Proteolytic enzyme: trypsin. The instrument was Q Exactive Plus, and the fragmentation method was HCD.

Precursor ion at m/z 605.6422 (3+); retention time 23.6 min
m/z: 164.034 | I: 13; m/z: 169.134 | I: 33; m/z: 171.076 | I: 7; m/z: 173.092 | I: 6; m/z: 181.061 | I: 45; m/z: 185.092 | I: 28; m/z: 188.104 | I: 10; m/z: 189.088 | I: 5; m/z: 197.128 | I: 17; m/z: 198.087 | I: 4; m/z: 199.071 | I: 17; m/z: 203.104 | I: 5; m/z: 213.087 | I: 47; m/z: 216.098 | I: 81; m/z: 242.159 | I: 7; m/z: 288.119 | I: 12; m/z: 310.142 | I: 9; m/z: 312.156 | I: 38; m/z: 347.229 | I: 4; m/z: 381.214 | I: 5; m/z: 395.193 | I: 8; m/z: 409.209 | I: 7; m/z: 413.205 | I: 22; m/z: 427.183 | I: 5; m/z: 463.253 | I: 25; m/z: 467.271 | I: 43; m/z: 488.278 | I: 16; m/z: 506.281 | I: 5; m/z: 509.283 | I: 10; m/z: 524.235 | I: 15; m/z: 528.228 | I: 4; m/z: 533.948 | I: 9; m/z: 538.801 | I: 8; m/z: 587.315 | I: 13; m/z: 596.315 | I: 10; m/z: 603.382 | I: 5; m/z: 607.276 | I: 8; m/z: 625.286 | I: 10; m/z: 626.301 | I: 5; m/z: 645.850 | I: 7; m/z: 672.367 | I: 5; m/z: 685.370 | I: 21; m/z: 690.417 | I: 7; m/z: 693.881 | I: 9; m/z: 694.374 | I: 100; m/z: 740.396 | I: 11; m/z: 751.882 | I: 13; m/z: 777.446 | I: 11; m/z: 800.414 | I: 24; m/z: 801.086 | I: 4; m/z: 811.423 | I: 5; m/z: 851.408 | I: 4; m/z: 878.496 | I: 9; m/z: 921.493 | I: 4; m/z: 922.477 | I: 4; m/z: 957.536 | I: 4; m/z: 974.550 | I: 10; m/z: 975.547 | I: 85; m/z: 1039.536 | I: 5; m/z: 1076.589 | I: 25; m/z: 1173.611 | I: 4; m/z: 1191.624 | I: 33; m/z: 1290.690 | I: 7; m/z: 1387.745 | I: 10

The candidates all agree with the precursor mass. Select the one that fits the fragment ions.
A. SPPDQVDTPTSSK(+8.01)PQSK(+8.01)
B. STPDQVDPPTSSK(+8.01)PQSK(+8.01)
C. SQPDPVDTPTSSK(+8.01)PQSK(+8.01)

C. Count of matched b and y ions: 15 for A, 9 for B and 19 for C.

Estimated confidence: secure, 99%
Assignments: y2+ = 242.159, y4+ = 467.271, y5+ = 603.382, y6+ = 690.417, y7+ = 777.446, y8+ = 878.496, y9+ = 975.547, y9++ = 488.278, y10+ = 1076.589, y10++ = 538.801, y11+ = 1191.624, y11++ = 596.315, y12+ = 1290.690, y12++ = 645.850, y13+ = 1387.745, y13++ = 694.374, y14++ = 751.882, y15++ = 800.414, y15+++ = 533.948, b2+ = 216.098, y9-H2O+ = 957.536, y11-H2O+ = 1173.611, y11-H2O++ = 587.315, y13-H2O++ = 685.370, b2-H2O+ = 198.087, b2-NH3+ = 199.071, b6-NH3+ = 607.276, a2+ = 188.104, int(PV-CO) = 169.134, int(TS-H2O) = 171.076, int(PD-CO) = 185.092, int(TS) = 189.088, int(PV) = 197.128, int(PD) = 213.087, int(PDP) = 310.142, int(DPV) = 312.156, int(PDPV) = 409.209, int(PVDT) = 413.205, int(DPVD) = 427.183, int(PTSSK(+8.01)) = 509.283, int(PDPVD) = 524.235, int(PDPVDT) = 625.286